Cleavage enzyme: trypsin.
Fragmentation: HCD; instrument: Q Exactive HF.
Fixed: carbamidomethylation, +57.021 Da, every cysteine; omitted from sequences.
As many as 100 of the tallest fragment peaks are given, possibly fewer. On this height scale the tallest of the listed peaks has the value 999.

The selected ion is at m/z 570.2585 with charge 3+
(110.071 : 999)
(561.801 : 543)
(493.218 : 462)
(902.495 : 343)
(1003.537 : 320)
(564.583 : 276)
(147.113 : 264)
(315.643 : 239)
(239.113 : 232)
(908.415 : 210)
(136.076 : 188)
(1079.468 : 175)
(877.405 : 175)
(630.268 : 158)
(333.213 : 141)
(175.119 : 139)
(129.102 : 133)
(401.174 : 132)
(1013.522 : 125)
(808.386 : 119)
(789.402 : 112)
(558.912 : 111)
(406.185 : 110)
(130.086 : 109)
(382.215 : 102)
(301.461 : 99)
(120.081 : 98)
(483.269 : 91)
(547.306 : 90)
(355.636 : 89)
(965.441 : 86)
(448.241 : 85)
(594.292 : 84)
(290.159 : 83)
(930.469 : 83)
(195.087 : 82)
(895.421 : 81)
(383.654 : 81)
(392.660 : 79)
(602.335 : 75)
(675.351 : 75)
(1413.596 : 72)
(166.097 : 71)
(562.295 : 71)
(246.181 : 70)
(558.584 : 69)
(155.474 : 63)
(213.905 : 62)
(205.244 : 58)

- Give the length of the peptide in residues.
  Residue count: 14.

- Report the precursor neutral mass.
  Multiplying (m/z − 1.00728) by 3 gives a neutral mass of 1707.754 Da.

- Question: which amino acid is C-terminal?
  Arginine (R).

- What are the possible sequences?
  RPQTFYDGNHSCAR [99%]

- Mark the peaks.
  110.071 H immonium | 120.081 F immonium | 136.076 Y immonium | 175.119 y1 | 195.087 y3-NH3²⁺ | 315.643 y5²⁺ | 382.215 b3 | 392.660 y7-NH3²⁺ | 401.174 y7²⁺ | 406.185 y3 | 483.269 b4 | 493.218 y4 | 564.583 p-NH3³⁺ | 630.268 y5 | 908.415 b7 | 965.441 b8

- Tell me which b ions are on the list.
  b3, b4, b7 and b8.